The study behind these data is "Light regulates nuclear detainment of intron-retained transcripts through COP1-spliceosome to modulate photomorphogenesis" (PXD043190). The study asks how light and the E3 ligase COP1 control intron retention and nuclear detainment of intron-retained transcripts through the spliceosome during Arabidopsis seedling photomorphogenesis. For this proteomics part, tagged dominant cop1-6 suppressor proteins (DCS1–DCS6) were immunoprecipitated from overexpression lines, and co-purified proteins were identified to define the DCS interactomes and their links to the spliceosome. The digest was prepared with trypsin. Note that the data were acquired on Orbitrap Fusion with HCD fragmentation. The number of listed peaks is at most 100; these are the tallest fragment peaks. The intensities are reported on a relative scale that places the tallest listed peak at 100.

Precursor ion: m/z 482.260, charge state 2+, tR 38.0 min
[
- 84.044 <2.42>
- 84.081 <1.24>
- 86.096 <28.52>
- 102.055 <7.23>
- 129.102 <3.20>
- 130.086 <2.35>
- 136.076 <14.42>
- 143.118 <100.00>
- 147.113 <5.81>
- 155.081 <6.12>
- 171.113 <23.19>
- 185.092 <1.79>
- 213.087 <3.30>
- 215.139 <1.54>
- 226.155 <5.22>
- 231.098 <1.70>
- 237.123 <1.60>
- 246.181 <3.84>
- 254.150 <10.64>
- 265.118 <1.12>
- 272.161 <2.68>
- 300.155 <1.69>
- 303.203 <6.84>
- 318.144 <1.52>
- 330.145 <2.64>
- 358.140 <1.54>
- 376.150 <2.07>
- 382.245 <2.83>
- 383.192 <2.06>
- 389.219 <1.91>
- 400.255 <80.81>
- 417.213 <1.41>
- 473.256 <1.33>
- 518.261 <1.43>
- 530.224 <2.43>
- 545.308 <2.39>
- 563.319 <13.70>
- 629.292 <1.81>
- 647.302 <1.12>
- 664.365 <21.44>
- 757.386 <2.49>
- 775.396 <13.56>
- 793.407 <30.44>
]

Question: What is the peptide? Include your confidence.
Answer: GLETYPGVK
Confidence: 99%

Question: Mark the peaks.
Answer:
  84.044 imm(E-H2O)
  84.081 imm(K-NH3)
  86.096 imm(L/I)
  102.055 imm(E)
  129.102 y1-H2O
  130.086 y1-NH3
  136.076 imm(Y)
  143.118 a2
  147.113 y1
  155.081 internal PG
  171.113 b2
  213.087 internal ET-H2O
  231.098 internal ET
  237.123 internal TY-CO
  246.181 y2
  254.150 internal PGV
  265.118 internal TY
  272.161 a3
  300.155 b3
  303.203 y3
  318.144 internal YPG
  382.245 y4-H2O
  383.192 b4-H2O
  400.255 y4
  417.213 internal YPGV
  473.256 p-H2O^2+
  563.319 y5
  664.365 y6
  775.396 y7-H2O
  793.407 y7